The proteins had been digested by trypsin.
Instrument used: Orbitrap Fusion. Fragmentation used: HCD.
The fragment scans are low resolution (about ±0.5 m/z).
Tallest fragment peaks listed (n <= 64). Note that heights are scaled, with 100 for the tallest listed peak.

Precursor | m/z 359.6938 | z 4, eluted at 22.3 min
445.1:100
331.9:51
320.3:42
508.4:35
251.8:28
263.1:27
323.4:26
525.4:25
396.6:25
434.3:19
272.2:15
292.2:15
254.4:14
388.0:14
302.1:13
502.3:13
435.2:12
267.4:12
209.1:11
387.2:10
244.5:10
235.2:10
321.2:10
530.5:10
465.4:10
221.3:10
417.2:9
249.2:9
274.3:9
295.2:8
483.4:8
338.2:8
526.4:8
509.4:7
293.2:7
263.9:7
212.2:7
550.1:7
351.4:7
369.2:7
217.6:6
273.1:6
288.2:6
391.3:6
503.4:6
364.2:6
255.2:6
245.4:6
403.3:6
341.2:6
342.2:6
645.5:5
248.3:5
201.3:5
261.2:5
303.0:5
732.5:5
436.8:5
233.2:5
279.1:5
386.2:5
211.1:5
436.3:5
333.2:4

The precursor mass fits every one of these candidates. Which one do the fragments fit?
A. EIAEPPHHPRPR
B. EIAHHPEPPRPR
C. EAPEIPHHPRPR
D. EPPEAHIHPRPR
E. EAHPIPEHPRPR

Choice E (EAHPIPEHPRPR). Count of matched b and y ions: 8 for A, 4 for B, 9 for C, 7 for D and 16 for E.

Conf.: secure
Peak assignments: y2 272.2, y4 525.4, y4^2+ 263.1, y5^2+ 331.9, y6^2+ 396.6, y7^2+ 445.1, b3 338.2, b6^2+ 323.4, y4-NH3 508.4, b3-H2O 320.3, b4-H2O 417.2, y4-NH3 M+1 509.4, y4 M+1 526.4